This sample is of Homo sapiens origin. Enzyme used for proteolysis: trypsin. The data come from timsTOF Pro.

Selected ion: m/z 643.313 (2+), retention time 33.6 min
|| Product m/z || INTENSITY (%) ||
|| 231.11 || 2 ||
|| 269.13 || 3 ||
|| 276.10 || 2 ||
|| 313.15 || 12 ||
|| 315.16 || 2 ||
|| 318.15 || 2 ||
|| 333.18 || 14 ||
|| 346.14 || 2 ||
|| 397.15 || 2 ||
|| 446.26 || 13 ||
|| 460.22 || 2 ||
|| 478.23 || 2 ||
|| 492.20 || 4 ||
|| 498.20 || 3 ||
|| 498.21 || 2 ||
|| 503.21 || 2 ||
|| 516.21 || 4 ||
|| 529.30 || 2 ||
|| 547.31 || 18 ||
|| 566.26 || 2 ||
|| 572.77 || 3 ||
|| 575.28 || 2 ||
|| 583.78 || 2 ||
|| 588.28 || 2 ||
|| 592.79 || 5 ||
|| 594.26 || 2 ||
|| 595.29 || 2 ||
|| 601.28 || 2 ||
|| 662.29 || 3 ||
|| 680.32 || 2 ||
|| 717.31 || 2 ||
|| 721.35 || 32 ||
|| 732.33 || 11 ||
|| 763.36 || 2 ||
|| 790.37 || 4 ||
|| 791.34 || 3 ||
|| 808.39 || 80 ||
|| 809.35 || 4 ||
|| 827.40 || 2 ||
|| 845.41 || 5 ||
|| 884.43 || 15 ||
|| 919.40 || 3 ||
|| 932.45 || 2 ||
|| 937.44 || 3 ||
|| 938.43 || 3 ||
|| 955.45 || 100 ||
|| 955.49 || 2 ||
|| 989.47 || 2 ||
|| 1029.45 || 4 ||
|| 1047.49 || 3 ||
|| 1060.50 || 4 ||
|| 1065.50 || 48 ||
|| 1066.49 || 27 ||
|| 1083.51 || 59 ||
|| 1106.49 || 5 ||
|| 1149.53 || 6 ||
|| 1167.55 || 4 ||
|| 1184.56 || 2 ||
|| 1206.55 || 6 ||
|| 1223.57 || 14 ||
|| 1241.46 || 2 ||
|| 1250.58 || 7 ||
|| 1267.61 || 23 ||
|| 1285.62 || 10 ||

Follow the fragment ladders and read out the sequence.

The precursor ion (m/z 643.313, charge 2+) has a neutral mass of 1284.611 Da.

y ions: C-terminus first, starting mass water plus a proton (19.018):
y 333.18: +314.16 = possibly K + W
y 446.26: +113.08 = L/I
y 547.31: +101.05 = T
y 721.35: +174.04 = C(+71.04)
y 808.39: +87.04 = S
y 955.45: +147.06 = F
y 1083.51: +128.06 = Q
y 1184.56: +101.05 = T
Whole peptide (MH+) minus the last y ion: 101.06 = T

From these steps alone: TTQFSC[Propionamide]TL<314.16>. Leu and Ile weigh the same, so both are written L.

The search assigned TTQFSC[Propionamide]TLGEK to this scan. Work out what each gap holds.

314.16: GEK, 314.159 by calculation
Whole peptide: calculated 1284.602 Da, measured 1284.611.

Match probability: 0.99
Fragment matches: 276.10 = int(C[Propionamide]T) | 313.15 = b3-H2O | 315.16 = y3-H2O | 333.18 = y3 | 446.26 = y4 | 460.22 = b4-H2O | 478.23 = b4 | 529.30 = y5-H2O | 547.31 = y5 | 583.78 = y10-H2O 2+ | 592.79 = y10 2+ | 721.35 = y6 | 790.37 = y7-H2O | 808.39 = y7 | 937.44 = y8-H2O | 938.43 = y8-NH3 | 955.45 = y8 | 1065.50 = y9-H2O | 1066.49 = y9-NH3 | 1083.51 = y9 | 1167.55 = y10-NH3 | 1184.56 = y10